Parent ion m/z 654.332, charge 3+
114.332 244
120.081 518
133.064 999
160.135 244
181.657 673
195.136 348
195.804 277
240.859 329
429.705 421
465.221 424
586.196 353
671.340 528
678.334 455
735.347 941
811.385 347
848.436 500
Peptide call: M[+15.9949]SDIAPNLAALIGEM[+15.9949]VGAR [0.60]
Matched peaks: 678.334 y6 | 735.347 y7 | 848.436 y8

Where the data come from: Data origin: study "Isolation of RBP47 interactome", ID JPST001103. The sample was taken from Arabidopsis thaliana. Leaf extracts immunoprecipitated with anti-GFP magnetic beads (µMACS), on-bead trypsin digestion, stage-tip desalting; nanoLC C18 (Waters BEH, 25 cm) on Orbitrap Eclipse, DDA HCD, label-free iBAQ quantification in MaxQuant. Experimental condition: material: leaf; extract: anti-GFP immunoprecipitate, on-bead tryptic digest. enzyme=trypsin.